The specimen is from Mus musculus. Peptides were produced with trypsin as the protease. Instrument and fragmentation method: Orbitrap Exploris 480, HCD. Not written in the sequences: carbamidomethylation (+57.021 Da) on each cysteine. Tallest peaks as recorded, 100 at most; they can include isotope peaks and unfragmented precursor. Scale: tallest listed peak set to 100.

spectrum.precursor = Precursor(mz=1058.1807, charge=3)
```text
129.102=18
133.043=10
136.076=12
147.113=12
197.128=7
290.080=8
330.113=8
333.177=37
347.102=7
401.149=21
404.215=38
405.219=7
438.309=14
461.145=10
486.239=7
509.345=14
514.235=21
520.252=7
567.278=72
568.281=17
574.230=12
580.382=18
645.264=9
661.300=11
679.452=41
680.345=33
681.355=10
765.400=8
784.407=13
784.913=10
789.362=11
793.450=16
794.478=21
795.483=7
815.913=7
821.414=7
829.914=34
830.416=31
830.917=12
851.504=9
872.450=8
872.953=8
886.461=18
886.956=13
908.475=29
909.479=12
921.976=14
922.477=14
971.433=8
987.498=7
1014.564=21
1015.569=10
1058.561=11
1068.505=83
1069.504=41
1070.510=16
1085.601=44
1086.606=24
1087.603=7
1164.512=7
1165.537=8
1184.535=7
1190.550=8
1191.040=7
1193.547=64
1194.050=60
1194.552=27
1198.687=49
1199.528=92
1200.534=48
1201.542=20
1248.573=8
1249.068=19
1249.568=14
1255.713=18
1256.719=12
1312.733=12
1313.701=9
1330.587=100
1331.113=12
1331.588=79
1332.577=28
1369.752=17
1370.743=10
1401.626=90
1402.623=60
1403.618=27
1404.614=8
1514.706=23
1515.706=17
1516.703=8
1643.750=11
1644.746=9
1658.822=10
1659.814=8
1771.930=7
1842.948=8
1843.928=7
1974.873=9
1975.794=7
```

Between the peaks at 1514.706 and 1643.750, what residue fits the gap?
Observed difference: 129.044. Matching residue: glutamate (E). Residue mass: 129.043.

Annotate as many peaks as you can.
  129.102 y1-H2O
  133.043 imm C(cam)
  136.076 imm Y
  147.113 y1
  197.128 internal PV
  290.080 internal CE
  333.177 y3
  347.102 internal GCE
  404.215 y4
  405.219 y4+i
  438.309 b4
  509.345 b5
  567.278 y5
  568.281 y5+i
  580.382 b6
  679.452 b7
  765.400 b16^2
  793.450 y7
  794.478 b8
  795.483 b8+i
  829.914 b17^2
  830.416 b17^2+i
  830.917 b17^2+2i
  851.504 b9
  886.461 b18^2
  886.956 b18^2+i
  908.475 y8
  909.479 y8+i
  921.976 b19^2
  922.477 b19^2+i
  987.498 b20^2
  1014.564 b10
  1015.569 b10+i
  1068.505 y9
  1069.504 y9+i
  1070.510 y9+2i
  1085.601 b11
  1086.606 b11+i
  1087.603 b11+2i
  1190.550 b23^2
  1198.687 b12
  1255.713 b13
  1256.719 b13+i
  1312.733 b14
  1330.587 y11
  1331.588 y11+i
  1369.752 b15
  1401.626 y12
  1402.623 y12+i
  1403.618 y12+2i
  1404.614 y12+3i
  1514.706 y13
  1515.706 y13+i
  1516.703 y13+2i
  1643.750 y14
  1644.746 y14+i
  1658.822 b17
  1659.814 b17+i
  1842.948 b19

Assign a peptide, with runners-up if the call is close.
KPVIAAVN[Deamidated]GYALGGGCELAMMCDIIYAGEK
Probability correct: 99%

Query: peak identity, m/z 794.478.
At m/z 794.478 the ion is b8, which denotes the first 8 residues (KPVIAAVN), charge 1+.

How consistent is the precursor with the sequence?
A theoretical m/z of 1058.1777 puts the error at +2.8 ppm.